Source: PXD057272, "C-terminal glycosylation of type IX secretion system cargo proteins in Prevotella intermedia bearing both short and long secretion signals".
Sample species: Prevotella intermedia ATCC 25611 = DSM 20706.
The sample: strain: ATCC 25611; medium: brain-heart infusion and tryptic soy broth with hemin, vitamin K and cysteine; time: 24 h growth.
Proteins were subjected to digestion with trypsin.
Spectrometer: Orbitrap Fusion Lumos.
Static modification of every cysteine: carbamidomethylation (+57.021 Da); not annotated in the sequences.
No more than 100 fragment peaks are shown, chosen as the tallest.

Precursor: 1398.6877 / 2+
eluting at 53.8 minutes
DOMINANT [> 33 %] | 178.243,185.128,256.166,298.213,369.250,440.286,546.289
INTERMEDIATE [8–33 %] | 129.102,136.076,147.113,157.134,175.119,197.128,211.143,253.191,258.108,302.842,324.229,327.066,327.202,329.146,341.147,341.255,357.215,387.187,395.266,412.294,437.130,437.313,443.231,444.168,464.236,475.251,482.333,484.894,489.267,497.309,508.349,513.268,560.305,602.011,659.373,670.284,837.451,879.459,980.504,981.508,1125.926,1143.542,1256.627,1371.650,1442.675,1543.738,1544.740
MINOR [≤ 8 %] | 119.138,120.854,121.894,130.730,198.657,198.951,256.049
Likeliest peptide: ALIALSGEANDDVTADLM[+15.9949]TGYIAAQEK, 90%
Formula: C119H194N30O45S | Monoisotopic mass: 2795.3535 Da | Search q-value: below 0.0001 | Protein match: Non-specific DNA-binding protein Dps (PI172_0778, A0AAD1BI82) | Protein positions: 121-147 | Measured neutral mass: 2795.361 Da | Order not fixed by the main ion series: A1-L2, S6-M18, G20-Y21, A24-E26
Peak labels: 129.102 y1-H2O, 136.076 immonium Y, 147.113 y1, 157.134 a2, 185.128 b2, 256.166 internal IAA, 258.108 internal GEA, 298.213 b3, 329.146 internal AQE, 341.255 a4, 369.250 b4, 387.187 y3-NH3, 475.251 y4, 482.333 b5, 546.289 y5, 659.373 y6, 879.459 y8, 980.504 y9, 981.508 y9 isotope